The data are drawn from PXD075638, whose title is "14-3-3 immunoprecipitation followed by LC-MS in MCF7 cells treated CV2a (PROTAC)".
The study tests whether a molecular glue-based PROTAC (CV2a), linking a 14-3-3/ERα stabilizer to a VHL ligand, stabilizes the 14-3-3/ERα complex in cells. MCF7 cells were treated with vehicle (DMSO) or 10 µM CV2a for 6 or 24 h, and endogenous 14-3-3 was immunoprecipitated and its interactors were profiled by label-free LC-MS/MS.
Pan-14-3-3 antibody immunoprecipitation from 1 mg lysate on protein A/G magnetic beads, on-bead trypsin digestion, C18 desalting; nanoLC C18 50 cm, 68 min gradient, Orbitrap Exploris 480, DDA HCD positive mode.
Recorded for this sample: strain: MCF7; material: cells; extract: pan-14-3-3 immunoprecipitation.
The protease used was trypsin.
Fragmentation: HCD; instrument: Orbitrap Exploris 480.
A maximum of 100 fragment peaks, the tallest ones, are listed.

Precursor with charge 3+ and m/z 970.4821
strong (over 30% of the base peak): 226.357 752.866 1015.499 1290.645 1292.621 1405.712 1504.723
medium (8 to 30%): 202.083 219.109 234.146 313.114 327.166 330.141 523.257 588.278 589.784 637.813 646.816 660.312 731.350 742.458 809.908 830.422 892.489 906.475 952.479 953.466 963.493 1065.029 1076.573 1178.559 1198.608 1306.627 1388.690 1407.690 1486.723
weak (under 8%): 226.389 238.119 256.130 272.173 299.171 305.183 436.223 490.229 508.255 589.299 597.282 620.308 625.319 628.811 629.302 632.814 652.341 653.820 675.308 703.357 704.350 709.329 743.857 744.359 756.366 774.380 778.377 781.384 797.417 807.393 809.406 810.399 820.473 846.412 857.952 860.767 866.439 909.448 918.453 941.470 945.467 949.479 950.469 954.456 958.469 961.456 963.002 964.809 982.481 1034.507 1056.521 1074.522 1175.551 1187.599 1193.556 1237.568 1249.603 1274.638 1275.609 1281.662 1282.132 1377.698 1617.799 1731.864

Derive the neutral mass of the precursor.
The neutral mass is 2908.424 Da, from (m/z − 1.00728) × 3.

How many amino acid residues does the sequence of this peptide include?
Its length is 29 residues.

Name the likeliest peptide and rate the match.
SNQPSPAVHSSTVIPTGAYGQVAHSMASK (confidence 99%)

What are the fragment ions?
202.083: b2
234.146: y2
238.119: int SPA-H2O
256.130: int SPA
299.171: int QVA
305.183: y3
313.114: b3-NH3
327.166: int PTGA
330.141: b3
436.223: y4
490.229: int PTGAY
508.255: y10 2+
523.257: y5
588.278: b12-H2O 2+
589.784: y11 2+
597.282: b12 2+
637.813: b13-H2O 2+
646.816: b13 2+
653.820: y13 2+
660.312: y6
703.357: b14 2+
704.350: y14 2+
731.350: y7
743.857: y15-H2O 2+
744.359: y15-NH3 2+
752.866: y15 2+
781.384: b8
809.406: y16 2+
809.908: y16 2+ isotope
830.422: y8
860.767: y26 3+
866.439: b18 2+
918.453: b9
941.470: y28 3+
958.469: y9
964.809: precursor-NH3 3+
1015.499: y10
1056.521: y21-NH3 2+
1065.029: y21 2+
1175.551: b12-H2O
1178.559: y11
1193.556: b12
1198.608: y24 2+
1249.603: y12
1275.609: b13-NH3
1281.662: y26-H2O 2+
1282.132: y26-NH3 2+
1290.645: y26 2+
1292.621: b13
1306.627: y13
1388.690: b14-NH3
1405.712: b14
1407.690: y14
1486.723: y15-H2O
1504.723: y15
1617.799: y16
1731.864: b18